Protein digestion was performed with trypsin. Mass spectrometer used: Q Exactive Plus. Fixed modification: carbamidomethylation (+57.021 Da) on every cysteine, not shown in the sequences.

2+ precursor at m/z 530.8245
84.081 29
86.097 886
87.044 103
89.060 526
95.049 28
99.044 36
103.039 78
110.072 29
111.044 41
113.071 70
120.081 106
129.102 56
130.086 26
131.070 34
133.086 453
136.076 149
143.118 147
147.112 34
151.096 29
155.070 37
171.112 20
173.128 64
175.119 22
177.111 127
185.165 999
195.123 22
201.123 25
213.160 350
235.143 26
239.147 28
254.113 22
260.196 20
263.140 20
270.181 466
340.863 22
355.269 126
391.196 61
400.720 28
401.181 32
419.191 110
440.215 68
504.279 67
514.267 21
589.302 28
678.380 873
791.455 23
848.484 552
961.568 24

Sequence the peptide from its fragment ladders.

Precursor neutral mass is 1059.634 Da (m/z 530.8245, charge state 2+).

y series read C-terminus first; origin at water plus a proton (19.018):
y1 147.112: +128.094 = K
y2 260.196: +113.084 = L/I
y 678.380: +418.184 = an unresolved gap
y 848.484: +170.104 = a gap, perhaps A + V, or G + L/I
y 961.568: +113.084 = L/I
Last y ion to MH+: 99.07 = V

The b ions, taken from the N-terminus, build up from a proton (1.007):
b2 213.160: +212.153 = a gap, perhaps L/I + V
b3 270.181: +57.021 = G

The complement of y 678.380 lies 113.09 from b 270.181: L/I

Combined: VLGL<418.184>LK. These steps give only the mass of each gap. I and L are not distinguished.

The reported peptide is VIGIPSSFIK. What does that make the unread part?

PSSF accounts for the 418.184 gap (calc. 418.185).
Whole peptide: calculated 1059.633 Da, measured 1059.634.

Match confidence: 0.99
Annotation: 147.112 y1; 260.196 y2; 678.380 y6; 848.484 y8; 961.568 y9; 213.160 b2; 270.181 b3; 129.102 y1-18; 130.086 y1-17; 185.165 a2; 143.118 int. IG-28; 171.112 int. IG; 419.191 int. PSSF; 84.081 Imm-K-17; 86.097 Imm-L/I; 120.081 Imm-F